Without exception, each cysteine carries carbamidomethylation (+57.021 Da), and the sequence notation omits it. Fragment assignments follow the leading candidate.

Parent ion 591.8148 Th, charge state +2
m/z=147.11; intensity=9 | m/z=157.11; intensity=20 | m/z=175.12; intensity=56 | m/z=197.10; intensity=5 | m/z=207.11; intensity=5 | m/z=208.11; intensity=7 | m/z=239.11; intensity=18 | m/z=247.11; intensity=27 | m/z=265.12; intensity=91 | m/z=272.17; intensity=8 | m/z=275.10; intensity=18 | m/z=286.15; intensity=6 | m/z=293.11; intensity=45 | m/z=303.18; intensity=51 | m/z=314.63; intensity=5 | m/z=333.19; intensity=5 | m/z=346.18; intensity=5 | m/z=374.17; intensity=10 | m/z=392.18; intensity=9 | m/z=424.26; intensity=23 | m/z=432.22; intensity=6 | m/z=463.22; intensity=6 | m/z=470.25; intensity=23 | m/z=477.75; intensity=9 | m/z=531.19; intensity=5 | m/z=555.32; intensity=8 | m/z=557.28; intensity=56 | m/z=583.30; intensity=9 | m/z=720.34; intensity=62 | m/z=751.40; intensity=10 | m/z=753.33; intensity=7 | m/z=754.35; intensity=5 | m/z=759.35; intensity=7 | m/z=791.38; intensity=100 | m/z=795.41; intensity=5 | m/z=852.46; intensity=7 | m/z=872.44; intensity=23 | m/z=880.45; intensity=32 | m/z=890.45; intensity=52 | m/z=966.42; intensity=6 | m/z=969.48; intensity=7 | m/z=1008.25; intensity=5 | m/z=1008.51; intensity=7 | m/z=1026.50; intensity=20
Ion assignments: 175.12 = y1 +R, 303.18 = y2 +Q, 432.22 = y3 +E, 759.35 = y6 +PTE, 872.44 = y7 +L, 969.48 = y8 +P, 1026.50 = y9 +G, 424.26 = b4, 751.40 = b7 +PTE, 880.45 = b8 +E, 1008.51 = b9 +Q, 157.11 = y1-H2O, 286.15 = y2-NH3, 197.10 = b2-NH3, 583.30 = p-NH3^2+
Top hit: RGPLPTEEQR (near certain)
PTMs: none
Error: -0.2 ppm
Matched intensity: 31%
Bonds covered: 7 of 9
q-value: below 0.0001
Protein match: Plectin (PLEC, Q15149)
Position in protein: 129-138
Species: Homo sapiens
Observed mass: 1181.615 Da
Residues the ladder does not order: P5-E7

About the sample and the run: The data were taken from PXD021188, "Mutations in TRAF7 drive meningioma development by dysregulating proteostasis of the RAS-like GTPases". Sample: Homo sapiens. Experimental condition: material: primary meningeal cells; extract: tryptic digest, total proteome. Peptides were produced with trypsin as the protease. Instrument for these spectra: Q Exactive HF.